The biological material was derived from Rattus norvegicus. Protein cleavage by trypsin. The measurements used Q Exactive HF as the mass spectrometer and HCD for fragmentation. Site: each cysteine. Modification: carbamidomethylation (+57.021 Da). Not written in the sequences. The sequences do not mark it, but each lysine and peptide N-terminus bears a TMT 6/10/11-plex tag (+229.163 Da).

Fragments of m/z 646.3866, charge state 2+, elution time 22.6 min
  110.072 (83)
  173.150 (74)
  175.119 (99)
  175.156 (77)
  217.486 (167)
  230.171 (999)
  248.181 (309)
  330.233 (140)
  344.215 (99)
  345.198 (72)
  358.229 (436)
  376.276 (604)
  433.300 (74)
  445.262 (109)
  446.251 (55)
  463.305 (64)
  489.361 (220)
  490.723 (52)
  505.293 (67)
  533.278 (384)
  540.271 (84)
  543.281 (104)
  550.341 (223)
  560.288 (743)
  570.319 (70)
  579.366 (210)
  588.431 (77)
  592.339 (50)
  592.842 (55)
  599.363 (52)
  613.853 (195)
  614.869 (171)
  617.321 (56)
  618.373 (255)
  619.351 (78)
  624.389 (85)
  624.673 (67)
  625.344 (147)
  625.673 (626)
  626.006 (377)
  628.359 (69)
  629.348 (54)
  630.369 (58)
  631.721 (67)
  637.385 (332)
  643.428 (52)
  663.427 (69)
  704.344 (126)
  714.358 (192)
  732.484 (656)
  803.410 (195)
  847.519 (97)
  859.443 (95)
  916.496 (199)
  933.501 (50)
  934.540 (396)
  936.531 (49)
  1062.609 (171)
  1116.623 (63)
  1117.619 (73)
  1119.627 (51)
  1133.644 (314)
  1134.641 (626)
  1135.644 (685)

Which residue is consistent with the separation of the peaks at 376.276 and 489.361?
They sit 113.085 apart, and that matches leucine or isoleucine (L/I) (residue mass 113.084).

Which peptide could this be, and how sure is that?
QSDGSVLK
Match confidence: very strong
Runners-up: none

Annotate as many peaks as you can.
  230.171 whole tag
  330.233 a1
  358.229 b1
  376.276 y1
  445.262 b2
  489.361 y2
  560.288 b3
  588.431 y3
  637.385 prec-H2O²⁺
  704.344 b5
  732.484 y5
  803.410 b6
  847.519 y6
  916.496 b7
  934.540 y7

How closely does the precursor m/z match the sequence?
Expected m/z 646.3847; deviation +2.9 ppm.

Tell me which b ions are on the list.
b1, b2, b3, b5, b6 and b7.

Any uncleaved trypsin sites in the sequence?
No missed cleavages.

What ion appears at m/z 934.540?
m/z 934.540, ion y7, the last 7 residues (SDGSVLK), charge 1+.